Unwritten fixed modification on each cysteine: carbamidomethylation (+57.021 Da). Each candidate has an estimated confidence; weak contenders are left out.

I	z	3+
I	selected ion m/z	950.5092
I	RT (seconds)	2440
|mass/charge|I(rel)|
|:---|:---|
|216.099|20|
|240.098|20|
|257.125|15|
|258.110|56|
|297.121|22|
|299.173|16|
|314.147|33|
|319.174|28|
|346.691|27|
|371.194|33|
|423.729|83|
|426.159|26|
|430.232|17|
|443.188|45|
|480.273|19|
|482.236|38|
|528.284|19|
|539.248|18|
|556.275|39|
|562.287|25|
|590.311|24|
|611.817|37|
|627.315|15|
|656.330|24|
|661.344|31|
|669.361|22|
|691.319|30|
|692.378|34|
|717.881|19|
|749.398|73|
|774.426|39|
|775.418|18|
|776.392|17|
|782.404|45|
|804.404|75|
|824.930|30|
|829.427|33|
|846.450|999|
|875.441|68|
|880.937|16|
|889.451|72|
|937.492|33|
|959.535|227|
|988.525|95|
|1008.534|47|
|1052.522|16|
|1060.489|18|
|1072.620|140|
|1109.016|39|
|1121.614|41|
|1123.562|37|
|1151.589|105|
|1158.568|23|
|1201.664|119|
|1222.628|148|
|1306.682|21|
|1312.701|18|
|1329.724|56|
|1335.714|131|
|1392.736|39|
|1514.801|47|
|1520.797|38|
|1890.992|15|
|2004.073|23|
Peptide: VDPNQHIALYAIGQQEIIPGPLYSGR (confidence 99%)
Mods: none | Formula: C129H201N35O38 | Bond coverage: 17 of 25 | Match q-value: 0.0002 | Observed mass: 2848.506 Da | Order not fixed by the main ion series: V1-H6, P21-L22, S24-R26
Fragment ions: 240.098 int. QE-H2O, 257.125 int. QQ, 258.110 int. QE, 299.173 int. IGQ, 314.147 int. GQQ, 319.174 y3, 346.691 y6^2, 371.194 int. QEI, 423.729 y8^2, 443.188 int. GQQE, 480.273 y9^2, 482.236 y4, 528.284 int. PGPLY, 590.311 int. PNQHI, 611.817 b11^2, 661.344 int. PNQHIA, 691.319 b6, 692.378 y6, 749.398 y7, 804.404 b7, 824.930 b15^2, 829.427 y8-NH3, 846.450 y8, 875.441 b8, 880.937 b16-NH3^2, 889.451 b16^2, 959.535 y9, 988.525 b9, 1072.620 y10, 1151.589 b10, 1201.664 y11, 1222.628 b11, 1312.701 y12-NH3, 1329.724 y12, 1335.714 b12, 1392.736 b13, 1514.801 y14, 1520.797 b14, 1890.992 b17, 2004.073 b18

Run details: Sample species: Equus caballus. The sample: material: airway mucus from bronchoalveolar lavage fluid; extract: Alcian Blue precipitated mucus pellet, FASP tryptic digest. The proteins were cleaved with trypsin. Peptides were fragmented with HCD and the spectra were recorded on Q Exactive HF.